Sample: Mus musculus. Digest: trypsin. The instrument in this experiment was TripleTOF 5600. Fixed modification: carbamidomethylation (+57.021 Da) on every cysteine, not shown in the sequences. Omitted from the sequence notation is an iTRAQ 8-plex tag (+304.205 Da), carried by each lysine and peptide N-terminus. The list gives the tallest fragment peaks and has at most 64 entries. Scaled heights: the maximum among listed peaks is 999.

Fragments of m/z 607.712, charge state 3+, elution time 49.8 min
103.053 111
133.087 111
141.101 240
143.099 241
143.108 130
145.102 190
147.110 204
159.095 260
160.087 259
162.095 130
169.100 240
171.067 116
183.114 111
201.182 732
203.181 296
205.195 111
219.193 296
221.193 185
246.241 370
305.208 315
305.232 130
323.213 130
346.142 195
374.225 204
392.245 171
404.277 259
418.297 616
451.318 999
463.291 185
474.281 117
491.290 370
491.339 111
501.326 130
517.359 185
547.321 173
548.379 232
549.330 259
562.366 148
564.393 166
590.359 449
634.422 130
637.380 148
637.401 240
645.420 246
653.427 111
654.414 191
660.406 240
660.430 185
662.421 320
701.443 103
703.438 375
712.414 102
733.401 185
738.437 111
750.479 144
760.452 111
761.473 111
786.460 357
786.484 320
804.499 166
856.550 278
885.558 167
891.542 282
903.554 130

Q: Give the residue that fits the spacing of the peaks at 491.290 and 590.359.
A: A difference of 99.069 is observed; it matches valine (V), residue mass 99.068.

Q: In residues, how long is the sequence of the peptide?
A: Residues: 10.

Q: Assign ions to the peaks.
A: 451.318 = y_1, 637.401 = y_2, 750.479 = y_3, 491.290 = b_1, 590.359 = b_2, 703.438 = b_3, 804.499 = b_4, 903.554 = b_5, 786.484 = b_4-H2O, 885.558 = b_5-H2O, 463.291 = a_1, 562.366 = a_2, 159.095 = immonium W

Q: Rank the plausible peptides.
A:
* WVLTVPAIWK (very likely, 90%)
* WVITVPAIWK (long shot, 10%)
These differ only by I and L, which have the same mass.

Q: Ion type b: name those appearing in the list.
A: b1, b2, b3, b4 and b5.

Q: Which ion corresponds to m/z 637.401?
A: The peak at m/z 637.401 is assigned to y_2, which represents the last 2 residues (WK), charge 1+.